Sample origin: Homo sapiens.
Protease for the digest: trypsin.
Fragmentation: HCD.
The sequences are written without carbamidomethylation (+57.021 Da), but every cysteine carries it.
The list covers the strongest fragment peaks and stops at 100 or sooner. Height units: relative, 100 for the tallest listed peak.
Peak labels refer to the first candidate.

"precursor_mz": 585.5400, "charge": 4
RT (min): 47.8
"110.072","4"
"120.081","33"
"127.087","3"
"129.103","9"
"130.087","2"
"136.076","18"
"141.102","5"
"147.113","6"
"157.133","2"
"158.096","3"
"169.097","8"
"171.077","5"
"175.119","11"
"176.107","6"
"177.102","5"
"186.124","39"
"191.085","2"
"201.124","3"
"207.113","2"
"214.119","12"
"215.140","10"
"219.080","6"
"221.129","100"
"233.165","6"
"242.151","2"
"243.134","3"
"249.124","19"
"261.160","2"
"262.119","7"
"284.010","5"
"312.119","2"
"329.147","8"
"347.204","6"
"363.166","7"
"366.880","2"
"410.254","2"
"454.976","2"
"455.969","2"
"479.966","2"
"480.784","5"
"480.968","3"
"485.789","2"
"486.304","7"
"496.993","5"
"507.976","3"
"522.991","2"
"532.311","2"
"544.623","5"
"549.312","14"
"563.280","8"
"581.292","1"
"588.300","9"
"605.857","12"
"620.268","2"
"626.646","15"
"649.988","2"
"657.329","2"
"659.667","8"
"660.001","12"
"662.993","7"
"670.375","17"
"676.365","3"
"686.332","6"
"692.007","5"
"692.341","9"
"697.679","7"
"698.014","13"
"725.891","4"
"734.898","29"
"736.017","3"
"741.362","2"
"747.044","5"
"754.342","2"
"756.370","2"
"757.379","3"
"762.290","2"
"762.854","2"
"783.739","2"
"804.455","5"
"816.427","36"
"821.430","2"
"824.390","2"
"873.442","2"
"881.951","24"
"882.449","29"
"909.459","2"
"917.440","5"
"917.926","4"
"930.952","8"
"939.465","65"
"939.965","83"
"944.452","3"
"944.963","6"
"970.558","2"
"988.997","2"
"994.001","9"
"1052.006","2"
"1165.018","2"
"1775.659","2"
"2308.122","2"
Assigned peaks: y1 at 175.119, y3 at 347.204, y5 at 563.280, y6 at 676.365, y7 at 804.455, y8 2+ at 480.784, y9 2+ at 549.312, y10 2+ at 605.857, y11 2+ at 670.375, y12 2+ at 734.898, y13 2+ at 816.427, y13 3+ at 544.623, y14 2+ at 881.951, y14 3+ at 588.300, y15 2+ at 939.465, y15 3+ at 626.646, y16 2+ at 988.997, y16 3+ at 659.667, y17 3+ at 697.679, b2 at 249.124, b3 at 363.166, y12-H2O 2+ at 725.891, y14-NH3 2+ at 873.442, y15-NH3 2+ at 930.952, a2 at 221.129, p-NH3 4+ at 581.292, int(NV-CO) at 186.124, int(LS) at 201.124, int(NV) at 214.119, int(EI-CO) at 215.140, int(EI) at 243.134, int(FN) at 262.119, int(NVD) at 329.147, imm. H at 110.072, imm. F at 120.081, imm. Y at 136.076, y16 3+ 13C at 660.001, y17 3+ 13C at 698.014, y14 2+ 13C at 882.449, y15 2+ 13C at 939.965
Top hit: TFNVDMYEEIHRKLSEATR - very high
Modifications: none | Formula: C101H159N29O33S | Calculated monoisotopic mass: 2338.1376 Da | Error: -2.9 ppm | Intensity explained: 77% | Bond coverage: 15 of 18 | Species: Homo sapiens | Neutral mass: 2338.131 Da | Order not fixed by the main ion series: T1-F2, S15-E16, A17-T18